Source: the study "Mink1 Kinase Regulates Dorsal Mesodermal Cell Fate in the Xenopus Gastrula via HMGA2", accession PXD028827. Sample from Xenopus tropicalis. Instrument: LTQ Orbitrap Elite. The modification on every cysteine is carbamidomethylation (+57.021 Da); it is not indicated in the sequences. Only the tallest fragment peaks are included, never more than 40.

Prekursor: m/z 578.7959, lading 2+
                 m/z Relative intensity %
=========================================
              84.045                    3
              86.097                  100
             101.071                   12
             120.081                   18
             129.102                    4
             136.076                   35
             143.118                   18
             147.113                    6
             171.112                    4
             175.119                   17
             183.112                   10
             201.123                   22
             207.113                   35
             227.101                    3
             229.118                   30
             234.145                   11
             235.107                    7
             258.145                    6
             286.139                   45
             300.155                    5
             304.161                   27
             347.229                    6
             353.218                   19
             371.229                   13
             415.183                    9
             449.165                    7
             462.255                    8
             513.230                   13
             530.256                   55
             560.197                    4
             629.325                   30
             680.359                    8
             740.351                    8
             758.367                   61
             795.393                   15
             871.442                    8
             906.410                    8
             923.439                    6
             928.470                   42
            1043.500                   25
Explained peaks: 86.097 -> imm(L/I) | 758.367 -> y6 | 530.256 -> y4 | 286.139 -> b3 | 928.470 -> y8 | 229.118 -> b2 | 629.325 -> y5 | 304.161 -> y2 | 1043.500 -> y9 | 201.123 -> a2 | 143.118 -> internal GI-CO | 175.119 -> y1 | 513.230 -> y4-NH3 | 415.183 -> internal N[Deamidated]GIE | 740.351 -> y6-H2O | 258.145 -> a3 | 300.155 -> internal GIE | 171.112 -> internal GI | 227.101 -> internal PE | 84.045 -> imm(E-H2O)
Plausible peptides: {"IN[Deamidated]GIEVPEER": 0.99}
PTMs: deamidation on N2
Error: +0.1 ppm
Share of listed intensity explained: 69%
Backbone bonds with an ion: 8 of 9
Order not shown by the fragments: P7-E8